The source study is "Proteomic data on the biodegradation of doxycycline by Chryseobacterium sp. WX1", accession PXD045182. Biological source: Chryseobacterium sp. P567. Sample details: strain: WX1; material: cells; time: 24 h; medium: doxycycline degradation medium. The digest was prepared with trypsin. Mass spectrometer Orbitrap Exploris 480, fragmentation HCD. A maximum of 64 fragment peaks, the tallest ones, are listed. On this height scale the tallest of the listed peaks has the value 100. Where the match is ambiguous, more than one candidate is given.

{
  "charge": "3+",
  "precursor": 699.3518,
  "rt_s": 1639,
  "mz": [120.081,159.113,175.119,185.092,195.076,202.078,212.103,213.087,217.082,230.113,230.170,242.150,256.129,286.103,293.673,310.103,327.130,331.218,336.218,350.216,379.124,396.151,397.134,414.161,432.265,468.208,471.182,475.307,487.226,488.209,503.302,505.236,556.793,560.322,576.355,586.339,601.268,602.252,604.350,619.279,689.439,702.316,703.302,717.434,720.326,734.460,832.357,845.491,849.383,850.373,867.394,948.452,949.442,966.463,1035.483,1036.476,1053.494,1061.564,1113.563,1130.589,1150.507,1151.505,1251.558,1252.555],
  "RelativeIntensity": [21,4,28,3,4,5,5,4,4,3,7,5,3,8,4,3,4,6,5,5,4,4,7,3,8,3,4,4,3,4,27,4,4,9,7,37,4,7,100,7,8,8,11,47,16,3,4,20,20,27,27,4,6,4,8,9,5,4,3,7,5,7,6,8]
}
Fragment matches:
175.119: y1 +R
505.236: y4 +NTD
619.279: y5 +N
720.326: y6 +T
867.394: y7 +F
966.463: y8 +V
1035.483: y9 +S[Dehydrated]
1150.507: y10 +D
1251.558: y11 +T
331.218: b1 +[TMT6plex]-T
432.265: b2 +T
503.302: b3 +A
604.350: b4 +T
717.434: b5 +I
845.491: b6 +Q
1061.564: b8 +TD
1130.589: b9 +S[Dehydrated]
487.226: y4-H2O
488.209: y4-NH3
601.268: y5-H2O
602.252: y5-NH3
702.316: y6-H2O
703.302: y6-NH3
849.383: y7-H2O
850.373: y7-NH3
948.452: y8-H2O
949.442: y8-NH3
586.339: b4-H2O
1113.563: b9-NH3
475.307: a3
576.355: a4
689.439: a5
212.103: internal-QT-H2O
217.082: internal-TD
230.113: internal-QT
242.150: internal-IQ
286.103: internal-TDS[Dehydrated]
414.161: internal-QTDS[Dehydrated]
120.081: immonium F
230.170: cleaved tag
1151.505: y10 isotope
1252.555: y11 isotope
Peptide candidates: {"[TMT6plex]-TTATIQTDS[Dehydrated]VFTNNTDR": "about even", "[TMT6plex]-TTATIQTD[Dehydrated]SVFTNNTDR": "less likely", "[TMT6plex]-TTATIQT[Dehydrated]DSVFTNNTDR": "less likely"}
Measured neutral mass: 2095.034 Da